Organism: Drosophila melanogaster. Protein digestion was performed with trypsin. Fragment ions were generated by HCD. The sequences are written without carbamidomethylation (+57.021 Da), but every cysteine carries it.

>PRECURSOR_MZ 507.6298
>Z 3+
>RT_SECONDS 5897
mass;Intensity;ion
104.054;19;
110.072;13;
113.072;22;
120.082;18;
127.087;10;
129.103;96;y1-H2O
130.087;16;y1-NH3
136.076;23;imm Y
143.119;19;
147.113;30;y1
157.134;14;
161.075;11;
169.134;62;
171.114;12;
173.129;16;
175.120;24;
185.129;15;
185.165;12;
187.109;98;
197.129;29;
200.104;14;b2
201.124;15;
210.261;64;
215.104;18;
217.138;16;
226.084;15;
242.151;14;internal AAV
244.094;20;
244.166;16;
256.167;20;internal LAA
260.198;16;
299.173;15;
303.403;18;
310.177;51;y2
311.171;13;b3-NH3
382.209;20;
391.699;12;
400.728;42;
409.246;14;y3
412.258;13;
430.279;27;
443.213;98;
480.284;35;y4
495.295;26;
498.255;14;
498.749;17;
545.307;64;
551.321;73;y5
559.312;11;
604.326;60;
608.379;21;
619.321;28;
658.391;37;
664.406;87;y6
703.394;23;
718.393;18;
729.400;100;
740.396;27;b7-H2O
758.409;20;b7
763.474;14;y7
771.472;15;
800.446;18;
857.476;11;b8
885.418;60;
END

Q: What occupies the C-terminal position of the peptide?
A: That is lysine (K).

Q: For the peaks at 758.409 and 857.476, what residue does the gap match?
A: Here the gap is 99.067, a match for valine (V) with its residue mass of 99.068.

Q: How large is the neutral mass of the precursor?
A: 1519.868 Da, from (m/z − 1.00728) × 3.

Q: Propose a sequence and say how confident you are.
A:
1) AQKVTETVLAAVYK (confidence 99%)

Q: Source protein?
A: Fructose-bisphosphate aldolase (Ald1, P07764), residues 202 to 215; it is shared, with other genes numbering 3.

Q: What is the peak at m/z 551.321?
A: m/z: 551.321 | Ion: y5 | Description: the last 5 residues (AAVYK), charge 1+